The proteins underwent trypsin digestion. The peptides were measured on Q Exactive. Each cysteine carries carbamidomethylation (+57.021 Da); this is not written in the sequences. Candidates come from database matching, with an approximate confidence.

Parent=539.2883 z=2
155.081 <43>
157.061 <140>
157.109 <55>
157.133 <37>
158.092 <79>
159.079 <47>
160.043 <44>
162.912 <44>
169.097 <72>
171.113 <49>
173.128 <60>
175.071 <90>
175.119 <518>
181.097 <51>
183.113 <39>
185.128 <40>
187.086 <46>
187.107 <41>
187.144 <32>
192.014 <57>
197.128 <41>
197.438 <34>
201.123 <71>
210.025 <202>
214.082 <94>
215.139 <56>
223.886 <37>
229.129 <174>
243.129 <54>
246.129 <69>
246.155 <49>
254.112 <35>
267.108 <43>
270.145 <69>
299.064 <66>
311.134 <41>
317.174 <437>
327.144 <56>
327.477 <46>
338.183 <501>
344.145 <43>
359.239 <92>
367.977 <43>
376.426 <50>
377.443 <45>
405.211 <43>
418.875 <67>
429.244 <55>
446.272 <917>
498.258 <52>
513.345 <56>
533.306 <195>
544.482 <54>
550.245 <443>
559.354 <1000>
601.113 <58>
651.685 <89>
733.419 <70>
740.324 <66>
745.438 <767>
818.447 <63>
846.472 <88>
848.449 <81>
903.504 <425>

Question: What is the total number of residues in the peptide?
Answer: Peptide length = 10 residues.

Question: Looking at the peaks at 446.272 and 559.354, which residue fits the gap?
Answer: The distance between the peaks is 113.082, which fits the residue mass of leucine or isoleucine (L/I), 113.084.

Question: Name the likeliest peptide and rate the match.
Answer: SSGTWLSLAR
ID confidence: near certain

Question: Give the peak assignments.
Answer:
ion	m/z
b2-H2O	157.061
y1-H2O	157.109
int. LA-CO	157.133
y1-NH3	158.092
int. LS-CO	173.128
b2	175.071
y1	175.119
int. LS-H2O	183.113
int. LA	185.128
int. LS	201.123
b3-H2O	214.082
y2-NH3	229.129
y2	246.155
y3	359.239
y4-NH3	429.244
y4	446.272
y5	559.354
y6	745.438
y7	846.472
y8	903.504